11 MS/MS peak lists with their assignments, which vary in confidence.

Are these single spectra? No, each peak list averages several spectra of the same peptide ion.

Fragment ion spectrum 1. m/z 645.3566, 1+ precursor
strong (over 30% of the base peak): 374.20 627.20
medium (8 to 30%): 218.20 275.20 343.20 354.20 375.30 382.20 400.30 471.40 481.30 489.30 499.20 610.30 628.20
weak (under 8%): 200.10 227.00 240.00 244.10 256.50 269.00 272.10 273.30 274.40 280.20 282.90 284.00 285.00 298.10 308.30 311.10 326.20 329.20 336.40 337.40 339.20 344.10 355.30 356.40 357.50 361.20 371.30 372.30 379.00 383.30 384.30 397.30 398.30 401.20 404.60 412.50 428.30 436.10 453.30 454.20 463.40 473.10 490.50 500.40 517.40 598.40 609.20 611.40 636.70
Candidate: GVDVGAK
ID confidence: almost certain
Modifications: none; Chemical formula: C27H48N8O10; Matched intensity: 62%; Cleavages seen: 5 of 6
Identified fragments:
m/z 218.20: y2
m/z 275.20: y3
m/z 343.20: a4
m/z 374.20: y4
m/z 375.30: y4 iso1
m/z 400.30: a5
m/z 471.40: y5-H2O or a6
m/z 481.30: b6-H2O
m/z 489.30: y5
m/z 499.20: b6
m/z 500.40: b6 iso1
m/z 627.20: precursor-H2O

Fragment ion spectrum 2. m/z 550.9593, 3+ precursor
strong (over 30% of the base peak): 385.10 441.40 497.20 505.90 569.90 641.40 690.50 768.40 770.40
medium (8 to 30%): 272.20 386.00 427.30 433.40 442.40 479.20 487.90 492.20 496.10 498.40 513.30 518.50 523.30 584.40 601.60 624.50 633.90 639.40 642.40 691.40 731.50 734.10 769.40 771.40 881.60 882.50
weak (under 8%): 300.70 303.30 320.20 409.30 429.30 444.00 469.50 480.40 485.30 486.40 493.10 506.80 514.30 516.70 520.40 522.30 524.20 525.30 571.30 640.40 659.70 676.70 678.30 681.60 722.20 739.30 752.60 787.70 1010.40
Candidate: HLQIM[Oxidation]ELEGAQLPR
ID confidence: almost certain
Modifications: oxidation on M5; Chemical formula: C71H119N21O22S; Matched intensity: 65%; Cleavages seen: 9 of 13
Identified fragments:
m/z 272.20: y2
m/z 320.20: b5^2
m/z 433.40: y8-H2O^2
m/z 441.40: b7^2
m/z 492.20: b4
m/z 493.10: b4 iso1
m/z 505.90: b8^2
m/z 513.30: y4
m/z 514.30: y4 iso1
m/z 569.90: b10^2
m/z 584.40: y5
m/z 633.90: b11^2
m/z 639.40: b5
m/z 640.40: b5 iso1
m/z 641.40: y6
m/z 642.40: y6 iso1
m/z 690.50: b12^2
m/z 768.40: b6
m/z 769.40: b6 iso1
m/z 770.40: y7
m/z 771.40: y7 iso1
m/z 881.60: b7
m/z 882.50: b7 iso1
m/z 1010.40: b8

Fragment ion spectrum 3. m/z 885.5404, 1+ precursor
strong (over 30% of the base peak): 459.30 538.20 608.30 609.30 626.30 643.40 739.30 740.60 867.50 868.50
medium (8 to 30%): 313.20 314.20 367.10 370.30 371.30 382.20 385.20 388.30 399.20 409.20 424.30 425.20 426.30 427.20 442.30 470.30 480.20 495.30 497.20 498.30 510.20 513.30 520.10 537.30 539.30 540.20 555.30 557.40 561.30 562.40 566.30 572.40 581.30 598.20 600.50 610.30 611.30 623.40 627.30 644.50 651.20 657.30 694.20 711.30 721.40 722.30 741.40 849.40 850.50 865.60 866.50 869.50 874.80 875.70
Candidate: LEAIAQIK
ID confidence: almost certain
Modifications: none; Chemical formula: C40H72N10O12; Matched intensity: 50%; Cleavages seen: 6 of 7
Identified fragments:
m/z 314.20: b3
m/z 388.30: y3
m/z 409.20: b4-H2O
m/z 427.20: b4
m/z 459.30: y4
m/z 470.30: a5
m/z 480.20: b5-H2O
m/z 498.30: b5
m/z 572.40: y5
m/z 608.30: b6-H2O
m/z 609.30: b6-NH3
m/z 610.30: b6-NH3 iso1
m/z 626.30: b6
m/z 627.30: b6 iso1
m/z 643.40: y6
m/z 644.50: y6 iso1
m/z 721.40: b7-H2O
m/z 739.30: b7
m/z 867.50: precursor-H2O
m/z 868.50: precursor-NH3

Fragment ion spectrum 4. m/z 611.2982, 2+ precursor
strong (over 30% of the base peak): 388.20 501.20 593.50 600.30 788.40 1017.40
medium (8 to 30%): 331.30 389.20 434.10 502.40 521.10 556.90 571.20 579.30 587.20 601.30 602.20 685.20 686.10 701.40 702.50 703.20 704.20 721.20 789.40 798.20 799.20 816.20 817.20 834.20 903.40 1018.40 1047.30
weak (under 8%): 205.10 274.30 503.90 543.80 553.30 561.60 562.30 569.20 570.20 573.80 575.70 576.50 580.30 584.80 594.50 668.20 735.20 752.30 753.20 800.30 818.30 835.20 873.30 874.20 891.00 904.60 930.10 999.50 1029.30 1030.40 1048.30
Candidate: GM[Oxidation]NDSTVLGGVR
ID confidence: almost certain
Modifications: oxidation on M2; Chemical formula: C48H84N16O19S; Matched intensity: 67%; Cleavages seen: 9 of 11
Identified fragments:
m/z 205.10: b2
m/z 331.30: y3
m/z 388.20: y4
m/z 389.20: y4 iso1
m/z 434.10: b4
m/z 501.20: y5
m/z 502.40: y5 iso1
m/z 521.10: b5
m/z 600.30: y6
m/z 601.30: y6 iso1
m/z 602.20: precursor-H2O^2
m/z 701.40: y7
m/z 702.50: y7 iso1
m/z 703.20: b7-H2O
m/z 721.20: b7
m/z 788.40: y8
m/z 789.40: y8 iso1
m/z 816.20: b8-H2O
m/z 834.20: b8
m/z 835.20: b8 iso1
m/z 873.30: b9-H2O
m/z 903.40: y9
m/z 904.60: y9 iso1
m/z 999.50: y10-H2O
m/z 1017.40: y10
m/z 1018.40: y10 iso1
m/z 1029.30: b11-H2O
m/z 1047.30: b11
m/z 1048.30: b11 iso1

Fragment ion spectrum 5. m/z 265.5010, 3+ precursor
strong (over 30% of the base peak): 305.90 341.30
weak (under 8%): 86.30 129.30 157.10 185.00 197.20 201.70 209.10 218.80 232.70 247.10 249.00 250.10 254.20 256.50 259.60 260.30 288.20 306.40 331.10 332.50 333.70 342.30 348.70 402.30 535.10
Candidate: LAAHAAIK
ID confidence: almost certain
Modifications: none; Chemical formula: C36H63N11O9; Matched intensity: 82%; Cleavages seen: 3 of 7
Identified fragments:
m/z 157.10: a2
m/z 185.00: b2
m/z 197.20: b4^2
m/z 305.90: y6^2
m/z 341.30: y7^2
m/z 402.30: y4

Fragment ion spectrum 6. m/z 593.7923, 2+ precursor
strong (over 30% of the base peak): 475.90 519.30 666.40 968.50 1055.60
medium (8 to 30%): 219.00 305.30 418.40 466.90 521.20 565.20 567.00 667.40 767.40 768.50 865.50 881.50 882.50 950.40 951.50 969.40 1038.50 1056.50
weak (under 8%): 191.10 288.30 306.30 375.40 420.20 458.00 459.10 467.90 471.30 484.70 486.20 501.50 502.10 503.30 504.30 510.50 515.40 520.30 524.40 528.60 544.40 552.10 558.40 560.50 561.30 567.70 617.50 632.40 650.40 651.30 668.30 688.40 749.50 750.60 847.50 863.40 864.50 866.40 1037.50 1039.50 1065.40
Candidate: MSSNTFTLGTK
ID confidence: almost certain
Modifications: none; Chemical formula: C50H83N13O18S; Matched intensity: 66%; Cleavages seen: 8 of 10
Identified fragments:
m/z 191.10: a2
m/z 219.00: b2
m/z 305.30: y3
m/z 418.40: y4
m/z 420.20: b4
m/z 475.90: y9-H2O^2
m/z 503.30: b5-H2O
m/z 519.30: y5
m/z 520.30: y5 iso1
m/z 521.20: b5
m/z 666.40: y6
m/z 667.40: y6 iso1
m/z 668.30: b6
m/z 749.50: y7-H2O
m/z 767.40: y7
m/z 768.50: y7 iso1
m/z 863.40: y8-H2O
m/z 881.50: y8
m/z 951.50: y9-NH3
m/z 968.50: y9
m/z 969.40: y9 iso1
m/z 1037.50: y10-H2O
m/z 1038.50: y10-NH3
m/z 1039.50: y10-NH3 iso1
m/z 1055.60: y10
m/z 1056.50: y10 iso1

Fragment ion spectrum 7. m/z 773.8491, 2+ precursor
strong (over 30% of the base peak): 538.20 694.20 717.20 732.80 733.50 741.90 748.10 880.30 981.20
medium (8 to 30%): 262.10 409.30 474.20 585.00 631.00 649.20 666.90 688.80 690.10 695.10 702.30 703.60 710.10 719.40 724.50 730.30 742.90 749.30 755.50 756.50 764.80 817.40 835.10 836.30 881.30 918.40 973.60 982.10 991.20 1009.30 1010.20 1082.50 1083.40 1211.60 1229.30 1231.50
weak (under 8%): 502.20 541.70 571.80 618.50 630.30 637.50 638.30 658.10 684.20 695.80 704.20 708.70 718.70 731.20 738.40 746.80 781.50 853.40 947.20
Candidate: LGM[Oxidation]M[Oxidation]TTVSGVEM[Oxidation]SR
ID confidence: almost certain
Modifications: oxidation on M3, oxidation on M4 and oxidation on M12; Chemical formula: C60H107N17O24S3; Matched intensity: 46%; Cleavages seen: 10 of 13
Identified fragments:
m/z 262.10: y2
m/z 409.30: y3
m/z 538.20: y4
m/z 541.70: y10^2
m/z 649.20: b6-H2O
m/z 688.80: y12^2
m/z 694.20: y6
m/z 695.10: y6 iso1
m/z 717.20: y13^2
m/z 738.40: a7
m/z 748.10: b7-H2O
m/z 764.80: precursor-H2O^2
m/z 853.40: b8
m/z 880.30: y8
m/z 881.30: y8 iso1
m/z 981.20: y9
m/z 982.10: y9 iso1
m/z 1009.30: b10
m/z 1010.20: b10 iso1
m/z 1082.50: y10
m/z 1083.40: y10 iso1
m/z 1229.30: y11

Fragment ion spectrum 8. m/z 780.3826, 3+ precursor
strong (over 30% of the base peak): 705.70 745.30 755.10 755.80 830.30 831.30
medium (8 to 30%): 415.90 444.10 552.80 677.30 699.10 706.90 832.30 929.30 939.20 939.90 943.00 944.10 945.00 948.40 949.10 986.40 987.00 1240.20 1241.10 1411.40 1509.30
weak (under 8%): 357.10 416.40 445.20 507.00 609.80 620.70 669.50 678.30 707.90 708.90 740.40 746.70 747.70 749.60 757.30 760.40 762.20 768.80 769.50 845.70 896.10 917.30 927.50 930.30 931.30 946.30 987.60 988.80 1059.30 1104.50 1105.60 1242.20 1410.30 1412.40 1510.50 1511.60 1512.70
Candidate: MEM[Oxidation]VYC[Carbamidomethyl]LPAELGVPTTSSPLK
ID confidence: more likely than not
Not ruled out: M[Oxidation]EMVYC[Carbamidomethyl]LPAELGVPTTSSPLK (less likely)
The site of the modification is ambiguous.
Identified fragments (top candidate):
m/z 357.10: y3
m/z 415.90: y8^2 or b6^2
m/z 444.10: y4
m/z 445.20: y4 iso1
m/z 507.00: b4
m/z 620.70: b10^2
m/z 677.30: b11^2
m/z 699.10: y14^2
m/z 705.70: b12^2
m/z 755.10: b13^2 or y15^2
m/z 830.30: y8
m/z 831.30: y8 iso1
m/z 929.30: y9
m/z 939.20: b17-H2O^2
m/z 943.00: b7
m/z 944.10: b7 iso1
m/z 948.40: b17^2
m/z 986.40: y10
m/z 1104.50: y20^2
m/z 1240.20: b10
m/z 1241.10: b10 iso1
m/z 1410.30: b12
m/z 1411.40: b12 iso1

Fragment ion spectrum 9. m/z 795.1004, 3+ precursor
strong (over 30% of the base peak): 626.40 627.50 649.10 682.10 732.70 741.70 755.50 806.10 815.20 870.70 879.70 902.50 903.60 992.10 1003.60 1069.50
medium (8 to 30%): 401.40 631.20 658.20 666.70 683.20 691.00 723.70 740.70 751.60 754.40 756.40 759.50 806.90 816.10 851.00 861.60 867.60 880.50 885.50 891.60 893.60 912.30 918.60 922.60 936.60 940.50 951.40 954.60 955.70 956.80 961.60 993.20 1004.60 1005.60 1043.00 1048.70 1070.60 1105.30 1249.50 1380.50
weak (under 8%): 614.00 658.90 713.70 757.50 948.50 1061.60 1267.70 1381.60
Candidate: LPAQLSGSLSDPTLTFEPGALLR
ID confidence: highly likely
Modifications: none; Chemical formula: C107H175N27O34; Matched intensity: 69%; Cleavages seen: 13 of 22
Identified fragments:
m/z 401.40: y3
m/z 626.40: y6
m/z 627.50: y6 iso1
m/z 658.20: y12^2
m/z 682.10: b14-H2O^2
m/z 691.00: b14^2
m/z 741.70: b15^2
m/z 754.40: b8
m/z 755.50: y7
m/z 756.40: y7 iso1
m/z 806.10: b16-H2O^2
m/z 815.20: b16^2 or y15^2
m/z 867.60: b9
m/z 870.70: b17-H2O^2
m/z 879.70: b17^2
m/z 885.50: y8-NH3
m/z 902.50: y8
m/z 903.60: y8 iso1
m/z 936.60: b10-H2O
m/z 954.60: b10
m/z 956.80: b19^2
m/z 992.10: b20^2
m/z 1003.60: y9
m/z 1004.60: y9 iso1
m/z 1048.70: b21^2
m/z 1069.50: b11
m/z 1070.60: b11 iso1
m/z 1105.30: b22^2
m/z 1267.70: b13

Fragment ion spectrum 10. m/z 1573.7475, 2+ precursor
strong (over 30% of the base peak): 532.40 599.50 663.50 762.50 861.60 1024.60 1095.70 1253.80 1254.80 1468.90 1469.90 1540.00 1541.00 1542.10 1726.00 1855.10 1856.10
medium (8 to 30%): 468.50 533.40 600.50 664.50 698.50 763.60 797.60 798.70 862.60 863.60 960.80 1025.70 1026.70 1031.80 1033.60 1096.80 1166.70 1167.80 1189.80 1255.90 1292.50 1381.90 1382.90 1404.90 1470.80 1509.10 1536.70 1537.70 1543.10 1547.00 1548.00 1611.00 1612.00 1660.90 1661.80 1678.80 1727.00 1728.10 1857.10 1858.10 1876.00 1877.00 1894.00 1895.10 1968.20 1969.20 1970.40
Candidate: MMLTDSVSSVQIEDAASQSAAYVVMPM[Oxidation]RL
ID confidence: highly likely
Not ruled out: MMLTDSVSSVQIEDAASQSAAYVVM[Oxidation]PMRL (less likely)
The site of the modification is ambiguous.
Modifications: oxidation on M27; Chemical formula: C132H220N34O46S4; Matched intensity: 74%; Cleavages seen: 15 of 28
Identified fragments (top candidate):
m/z 532.40: y4
m/z 533.40: y4 iso1
m/z 663.50: y5
m/z 664.50: y5 iso1
m/z 762.50: y6
m/z 763.60: y6 iso1
m/z 861.60: y7
m/z 862.60: y7 iso1
m/z 1024.60: y8
m/z 1025.70: y8 iso1
m/z 1033.60: b10-H2O
m/z 1095.70: y9
m/z 1096.80: y9 iso1
m/z 1166.70: y10
m/z 1167.80: y10 iso1
m/z 1253.80: y11
m/z 1254.80: y11 iso1
m/z 1381.90: y12
m/z 1382.90: y12 iso1
m/z 1404.90: b13-NH3
m/z 1468.90: y13
m/z 1469.90: y13 iso1
m/z 1536.70: b14
m/z 1537.70: b14 iso1
m/z 1540.00: y14
m/z 1611.00: y15
m/z 1612.00: y15 iso1
m/z 1660.90: b16-H2O
m/z 1661.80: b16-H2O iso1
m/z 1678.80: b16
m/z 1726.00: y16
m/z 1727.00: y16 iso1
m/z 1855.10: y17
m/z 1856.10: y17 iso1
m/z 1876.00: b18-H2O
m/z 1894.00: b18
m/z 1895.10: b18 iso1
m/z 1968.20: y18
m/z 1969.20: y18 iso1

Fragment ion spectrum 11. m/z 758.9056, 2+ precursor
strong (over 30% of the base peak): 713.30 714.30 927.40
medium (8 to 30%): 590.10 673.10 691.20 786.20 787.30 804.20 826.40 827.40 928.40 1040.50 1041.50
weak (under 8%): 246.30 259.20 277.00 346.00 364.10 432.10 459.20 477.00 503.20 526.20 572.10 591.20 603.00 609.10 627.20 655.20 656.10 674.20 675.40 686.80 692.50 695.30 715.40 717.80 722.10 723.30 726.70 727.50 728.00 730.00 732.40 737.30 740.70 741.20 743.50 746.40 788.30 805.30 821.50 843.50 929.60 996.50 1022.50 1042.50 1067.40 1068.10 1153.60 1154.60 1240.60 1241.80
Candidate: M[Oxidation]ESLLTLPLAGEAR
ID confidence: almost certain
Modifications: oxidation on M1; Chemical formula: C65H113N17O22S; Matched intensity: 81%; Cleavages seen: 8 of 13
Identified fragments:
m/z 277.00: b2
m/z 346.00: b3-H2O
m/z 364.10: b3
m/z 432.10: y4
m/z 459.20: b4-H2O
m/z 477.00: b4
m/z 503.20: y5
m/z 572.10: b5-H2O
m/z 590.10: b5
m/z 591.20: b5 iso1
m/z 673.10: b6-H2O
m/z 691.20: b6
m/z 695.30: y7-H2O
m/z 713.30: y7
m/z 714.30: y7 iso1
m/z 786.20: b7-H2O
m/z 787.30: b7-H2O iso1
m/z 804.20: b7
m/z 805.30: b7 iso1
m/z 826.40: y8
m/z 827.40: y8 iso1
m/z 927.40: y9
m/z 928.40: y9 iso1
m/z 996.50: b9-H2O
m/z 1022.50: y10-H2O
m/z 1040.50: y10
m/z 1041.50: y10 iso1
m/z 1067.40: b10-H2O
m/z 1153.60: y11
m/z 1154.60: y11 iso1
m/z 1240.60: y12

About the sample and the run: Organism: Escherichia coli. Fragmentation = CID. Fragment m/z values are accurate only to about 0.5.